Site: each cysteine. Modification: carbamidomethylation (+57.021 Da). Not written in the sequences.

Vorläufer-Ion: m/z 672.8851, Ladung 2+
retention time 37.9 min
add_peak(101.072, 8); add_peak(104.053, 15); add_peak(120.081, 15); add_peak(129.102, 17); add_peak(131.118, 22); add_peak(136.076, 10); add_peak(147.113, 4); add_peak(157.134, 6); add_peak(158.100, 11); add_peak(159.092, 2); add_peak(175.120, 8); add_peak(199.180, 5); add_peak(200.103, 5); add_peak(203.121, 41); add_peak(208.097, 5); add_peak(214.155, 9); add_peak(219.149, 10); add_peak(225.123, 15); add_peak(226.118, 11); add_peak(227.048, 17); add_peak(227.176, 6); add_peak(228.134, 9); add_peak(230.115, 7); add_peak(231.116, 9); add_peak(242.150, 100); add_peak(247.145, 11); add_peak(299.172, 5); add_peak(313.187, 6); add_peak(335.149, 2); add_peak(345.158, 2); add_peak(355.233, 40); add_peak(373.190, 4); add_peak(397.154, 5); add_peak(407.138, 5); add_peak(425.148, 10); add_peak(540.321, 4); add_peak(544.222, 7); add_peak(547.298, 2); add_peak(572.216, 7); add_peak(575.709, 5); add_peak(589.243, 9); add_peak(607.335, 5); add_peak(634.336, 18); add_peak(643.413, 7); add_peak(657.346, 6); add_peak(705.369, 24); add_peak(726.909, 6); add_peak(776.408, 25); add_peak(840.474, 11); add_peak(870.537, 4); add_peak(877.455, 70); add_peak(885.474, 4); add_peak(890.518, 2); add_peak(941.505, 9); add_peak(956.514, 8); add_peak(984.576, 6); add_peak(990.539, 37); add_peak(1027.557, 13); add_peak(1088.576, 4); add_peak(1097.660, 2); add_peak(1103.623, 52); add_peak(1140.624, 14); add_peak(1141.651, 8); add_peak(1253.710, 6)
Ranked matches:
  IQLITAASLVCR (prob. 99%)
PTMs: only the fixed ones
Molecular formula: C58H105N17O17S
Theoretical neutral mass: 1343.7595 Da
Precursor mass error: -2.9 ppm
Bond coverage: 9 of 11
Measured neutral mass: 1343.756 Da
Ions assigned:
add_peak(101.072, 8) <imm(Q)>; add_peak(104.053, 15) <n/a>; add_peak(120.081, 15) <n/a>; add_peak(129.102, 17) <n/a>; add_peak(131.118, 22) <n/a>; add_peak(136.076, 10) <n/a>; add_peak(147.113, 4) <n/a>; add_peak(157.134, 6) <n/a>; add_peak(158.100, 11) <n/a>; add_peak(159.092, 2) <n/a>; add_peak(175.120, 8) <y1>; add_peak(199.180, 5) <int. LI-CO>; add_peak(200.103, 5) <n/a>; add_peak(203.121, 41) <n/a>; add_peak(208.097, 5) <n/a>; add_peak(214.155, 9) <a2>; add_peak(219.149, 10) <n/a>; add_peak(225.123, 15) <b2-NH3>; add_peak(226.118, 11) <n/a>; add_peak(227.048, 17) <n/a>; add_peak(227.176, 6) <int. LI>; add_peak(228.134, 9) <n/a>; add_peak(230.115, 7) <int. AAS>; add_peak(231.116, 9) <n/a>; add_peak(242.150, 100) <b2>; add_peak(247.145, 11) <n/a>; add_peak(299.172, 5) <n/a>; add_peak(313.187, 6) <n/a>; add_peak(335.149, 2) <y2>; add_peak(345.158, 2) <n/a>; add_peak(355.233, 40) <b3>; add_peak(373.190, 4) <int. LVC>; add_peak(397.154, 5) <n/a>; add_peak(407.138, 5) <n/a>; add_peak(425.148, 10) <n/a>; add_peak(540.321, 4) <n/a>; add_peak(544.222, 7) <n/a>; add_peak(547.298, 2) <y4>; add_peak(572.216, 7) <n/a>; add_peak(575.709, 5) <n/a>; add_peak(589.243, 9) <n/a>; add_peak(607.335, 5) <y11-H2O²⁺>; add_peak(634.336, 18) <y5>; add_peak(643.413, 7) <n/a>; add_peak(657.346, 6) <n/a>; add_peak(705.369, 24) <y6>; add_peak(726.909, 6) <n/a>; add_peak(776.408, 25) <y7>; add_peak(840.474, 11) <n/a>; add_peak(870.537, 4) <n/a>; add_peak(877.455, 70) <y8>; add_peak(885.474, 4) <n/a>; add_peak(890.518, 2) <n/a>; add_peak(941.505, 9) <n/a>; add_peak(956.514, 8) <n/a>; add_peak(984.576, 6) <n/a>; add_peak(990.539, 37) <y9>; add_peak(1027.557, 13) <n/a>; add_peak(1088.576, 4) <n/a>; add_peak(1097.660, 2) <n/a>; add_peak(1103.623, 52) <y10>; add_peak(1140.624, 14) <n/a>; add_peak(1141.651, 8) <n/a>; add_peak(1253.710, 6) <n/a>
Probable co-eluting peptide: VFINNIALAQIK (2+), giving 147.113: y1, 247.145: b2, 643.413: y6, 870.537: y8, 984.576: y9, 1097.660: y10

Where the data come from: The specimen is from Homo sapiens. Experimental condition: run type: fraction series; strain: MHCC97H; material: cells; health: hepatocellular carcinoma; method: Q Exactive, data-dependent LC-MS/MS; fraction: fraction 19. Frag. method: HCD.